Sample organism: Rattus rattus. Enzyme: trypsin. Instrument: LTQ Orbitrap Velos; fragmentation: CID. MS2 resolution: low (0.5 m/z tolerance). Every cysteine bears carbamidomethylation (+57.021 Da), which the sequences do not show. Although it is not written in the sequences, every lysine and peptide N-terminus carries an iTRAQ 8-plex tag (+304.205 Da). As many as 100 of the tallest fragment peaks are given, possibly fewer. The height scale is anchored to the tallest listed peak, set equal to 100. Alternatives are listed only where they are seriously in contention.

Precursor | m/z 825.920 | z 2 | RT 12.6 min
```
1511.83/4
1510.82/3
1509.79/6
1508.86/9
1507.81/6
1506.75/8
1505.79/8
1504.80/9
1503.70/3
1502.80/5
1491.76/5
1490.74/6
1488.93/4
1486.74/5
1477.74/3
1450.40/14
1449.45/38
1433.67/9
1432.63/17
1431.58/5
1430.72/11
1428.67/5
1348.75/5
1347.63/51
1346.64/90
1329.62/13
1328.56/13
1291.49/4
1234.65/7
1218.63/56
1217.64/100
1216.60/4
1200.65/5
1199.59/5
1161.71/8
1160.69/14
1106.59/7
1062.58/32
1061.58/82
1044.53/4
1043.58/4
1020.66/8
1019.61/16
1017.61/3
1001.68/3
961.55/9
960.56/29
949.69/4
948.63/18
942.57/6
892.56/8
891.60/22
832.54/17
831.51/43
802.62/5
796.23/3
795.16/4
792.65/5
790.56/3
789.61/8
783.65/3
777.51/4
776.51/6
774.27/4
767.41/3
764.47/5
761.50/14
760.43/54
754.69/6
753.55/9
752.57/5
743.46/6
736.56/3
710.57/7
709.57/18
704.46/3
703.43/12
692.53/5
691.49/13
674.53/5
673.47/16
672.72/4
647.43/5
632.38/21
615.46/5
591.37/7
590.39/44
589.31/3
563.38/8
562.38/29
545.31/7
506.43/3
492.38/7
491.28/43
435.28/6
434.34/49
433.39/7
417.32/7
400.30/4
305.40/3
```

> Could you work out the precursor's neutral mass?
1649.825 Da = 2 × (m/z − 1.00728).

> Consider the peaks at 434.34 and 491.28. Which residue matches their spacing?
The gap is 56.94, which matches glycine (G), residue mass 57.02.

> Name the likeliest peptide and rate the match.
#1 EGVTEAGASQGGQR (99%)

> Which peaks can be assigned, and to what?
* 400.30 = y4-NH3
* 417.32 = y4
* 434.34 = b1
* 435.28 = b1 13C
* 491.28 = b2
* 492.38 = b2 13C
* 545.31 = y5
* 562.38 = a3
* 590.39 = b3
* 591.37 = b3 13C
* 615.46 = y6-NH3
* 632.38 = y6
* 673.47 = b4-H2O
* 674.53 = b4-H2O 13C
* 691.49 = b4
* 692.53 = b4 13C
* 703.43 = y7
* 704.46 = y7 13C
* 743.46 = y8-NH3
* 760.43 = y8
* 761.50 = y8 13C
* 802.62 = b5-H2O
* 831.51 = y9
* 832.54 = y9 13C
* 891.60 = b6
* 892.56 = b6 13C
* 942.57 = y10-H2O
* 948.63 = b7
* 949.69 = b7 13C
* 960.56 = y10
* 961.55 = y10 13C
* 1001.68 = b8-H2O
* 1019.61 = b8
* 1020.66 = b8 13C
* 1043.58 = y11-H2O
* 1061.58 = y11
* 1062.58 = y11 13C
* 1106.59 = b9
* 1160.69 = y12
* 1161.71 = y12 13C
* 1199.59 = y13-H2O
* 1200.65 = y13-NH3
* 1216.60 = b10-H2O
* 1217.64 = y13
* 1218.63 = y13 13C
* 1234.65 = b10
* 1348.75 = b12

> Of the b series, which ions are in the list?
b1, b2, b3, b4, b6, b7, b8, b9, b10 and b12.

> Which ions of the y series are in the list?
y4, y5, y6, y7, y8, y9, y10, y11, y12 and y13.

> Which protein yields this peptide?
ADP-ribosylation factor interacting protein 1 (Arfip1, A0A8I6ACN3, Rattus norvegicus), residues 68 to 81.

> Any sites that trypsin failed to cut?
Count: 0.